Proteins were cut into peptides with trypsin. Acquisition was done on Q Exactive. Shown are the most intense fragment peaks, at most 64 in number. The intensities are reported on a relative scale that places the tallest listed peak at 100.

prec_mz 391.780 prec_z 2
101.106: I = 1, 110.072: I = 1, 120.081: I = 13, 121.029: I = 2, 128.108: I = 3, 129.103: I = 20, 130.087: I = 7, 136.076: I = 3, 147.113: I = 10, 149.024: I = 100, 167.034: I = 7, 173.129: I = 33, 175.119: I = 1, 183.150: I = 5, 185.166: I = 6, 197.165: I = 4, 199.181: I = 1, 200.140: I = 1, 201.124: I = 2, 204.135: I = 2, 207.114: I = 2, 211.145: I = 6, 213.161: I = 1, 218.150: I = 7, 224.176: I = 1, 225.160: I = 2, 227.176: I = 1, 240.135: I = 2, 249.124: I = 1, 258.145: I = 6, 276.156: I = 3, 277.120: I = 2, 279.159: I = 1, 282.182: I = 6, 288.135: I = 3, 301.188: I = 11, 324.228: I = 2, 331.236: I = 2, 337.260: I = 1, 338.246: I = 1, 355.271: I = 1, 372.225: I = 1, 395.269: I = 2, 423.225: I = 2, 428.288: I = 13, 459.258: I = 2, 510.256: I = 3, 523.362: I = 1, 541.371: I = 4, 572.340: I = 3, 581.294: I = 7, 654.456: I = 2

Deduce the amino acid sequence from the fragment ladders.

The neutral mass is 781.545 Da for the 2+ precursor at m/z 391.780.

y-ion ladder, read starting at the C-terminus, from H2O plus a proton (19.018):
y1 147.113: +128.095 = K
y2 218.150: +71.037 = A
y3 331.236: +113.086 = L/I
y4 428.288: +97.052 = P
y5 541.371: +113.083 = L/I
y6 654.456: +113.085 = L/I
Going from the last y ion to the whole peptide (MH+): 128.10 = K

Match = KLLPLAK, mass (calc.) = 781.543 Da. Caveat: nothing in these steps tells L from I.

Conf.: 95%
Ion assignments: 101.11 (a1) | 129.10 (y1-H2O) | 130.09 (y1-NH3) | 147.11 (y1) | 200.14 (y2-H2O) | 201.12 (y2-NH3) | 218.15 (y2) | 224.18 (b2-H2O) | 225.16 (b2-NH3) | 331.24 (y3) | 337.26 (b3-H2O) | 338.25 (b3-NH3) | 355.27 (b3) | 428.29 (y4) | 541.37 (y5) | 654.46 (y6)
Likely interfering peptide: VIISAPGK (2+, m/z 392.75): 204.14 (y2) | 213.16 (b2) | 301.19 (y3) | 372.23 (y4) | 459.26 (y5) | 572.34 (y6)